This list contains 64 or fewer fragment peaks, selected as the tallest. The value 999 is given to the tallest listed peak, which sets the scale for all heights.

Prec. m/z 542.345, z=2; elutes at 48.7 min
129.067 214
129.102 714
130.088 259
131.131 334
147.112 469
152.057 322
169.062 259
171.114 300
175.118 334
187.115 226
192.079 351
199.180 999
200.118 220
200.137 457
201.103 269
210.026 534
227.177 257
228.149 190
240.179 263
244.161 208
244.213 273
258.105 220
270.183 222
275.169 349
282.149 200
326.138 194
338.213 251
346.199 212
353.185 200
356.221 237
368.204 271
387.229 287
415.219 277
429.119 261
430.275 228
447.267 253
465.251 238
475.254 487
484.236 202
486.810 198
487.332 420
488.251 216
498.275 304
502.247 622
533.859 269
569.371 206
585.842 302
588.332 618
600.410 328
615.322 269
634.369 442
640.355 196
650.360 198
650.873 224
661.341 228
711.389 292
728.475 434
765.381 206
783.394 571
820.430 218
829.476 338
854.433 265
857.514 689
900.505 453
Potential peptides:
* LIEQLIAKR [99%]
PTMs: none | Theoretical neutral mass: 1082.6812 Da | Backbone bonds with an ion: 5 of 8 | Protein match: Uncharacterized protein (CHLRE_02g099300v5, A0A2K3E268) | Stretches of unproven order: I6-K8
Annotation: 175.118 [y1], 487.332 [y4], 600.410 [y5], 728.475 [y6], 857.514 [y7], 227.177 [b2], 356.221 [b3], 199.180 [a2]

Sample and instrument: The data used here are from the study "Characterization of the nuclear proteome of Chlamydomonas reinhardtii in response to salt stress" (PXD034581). Species of origin: Chlamydomonas reinhardtii. The sample: strain: CC-503 cw92 mt+; material: cells; extract: nuclear proteins; medium: TAP medium; time: 24 h. Protease: trypsin. The mass spectrometer was maXis.